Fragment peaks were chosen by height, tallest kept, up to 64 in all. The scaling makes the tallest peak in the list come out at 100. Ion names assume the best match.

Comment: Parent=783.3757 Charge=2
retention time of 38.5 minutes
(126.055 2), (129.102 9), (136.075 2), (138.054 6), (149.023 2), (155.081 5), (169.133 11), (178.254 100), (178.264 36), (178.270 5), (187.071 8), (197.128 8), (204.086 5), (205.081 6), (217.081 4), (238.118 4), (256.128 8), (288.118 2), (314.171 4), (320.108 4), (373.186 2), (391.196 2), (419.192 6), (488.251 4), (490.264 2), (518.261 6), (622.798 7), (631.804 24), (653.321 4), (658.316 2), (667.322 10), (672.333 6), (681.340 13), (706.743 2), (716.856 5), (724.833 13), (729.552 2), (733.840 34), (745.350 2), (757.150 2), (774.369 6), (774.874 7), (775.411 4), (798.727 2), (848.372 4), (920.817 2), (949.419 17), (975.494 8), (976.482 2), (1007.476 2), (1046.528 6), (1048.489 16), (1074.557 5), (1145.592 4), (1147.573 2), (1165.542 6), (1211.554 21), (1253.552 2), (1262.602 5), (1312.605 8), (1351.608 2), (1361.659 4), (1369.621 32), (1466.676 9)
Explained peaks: 205.081 (y2) | 320.108 (y3) | 848.372 (y8) | 949.419 (y9) | 1048.489 (y10) | 1211.554 (y11) | 1312.605 (y12) | 1369.621 (y13) | 1466.676 (y14) | 733.840 (y14^2) | 197.128 (b2) | 518.261 (b5) | 1074.557 (b10) | 1145.592 (b11) | 1361.659 (b13) | 681.340 (b13^2) | 716.856 (b14^2) | 187.071 (y2-18) | 1351.608 (y13-18) | 724.833 (y14-18^2) | 672.333 (b13-18^2) | 169.133 (a2) | 490.264 (a5) | 774.369 (precursor-18^2) | 155.081 (internal PG) | 217.081 (internal TD) | 238.118 (internal PGT-18) | 256.128 (internal PGT) | 288.118 (internal ATD) | 419.192 (internal PGTY) | 136.075 (immonium Y) | 774.874 (precursor-18^2 iso1)
Top hit: VPGTYVTRAEATDAD, 0.99
Mods: none
Formula: C66H104N18O26
Theoretical neutral mass: 1564.7369 Da
Precursor error: -0.0 ppm
Cleavages seen: 12 of 14
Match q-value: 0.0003
Species: Homo sapiens

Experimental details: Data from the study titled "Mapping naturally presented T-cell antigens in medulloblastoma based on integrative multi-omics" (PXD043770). Sample source (organism): Homo sapiens. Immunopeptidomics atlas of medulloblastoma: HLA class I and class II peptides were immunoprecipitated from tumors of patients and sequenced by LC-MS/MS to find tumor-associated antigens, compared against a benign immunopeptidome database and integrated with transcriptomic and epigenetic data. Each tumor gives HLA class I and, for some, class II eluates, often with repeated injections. The sample: material: brain tumor tissue; clinical group: medulloblastoma; extract: HLA class II immunoprecipitation (Tü39 and L243). The analysis was done without digesting the sample with a protease. Peptides were fragmented with HCD and the spectra were recorded on Orbitrap Fusion Lumos.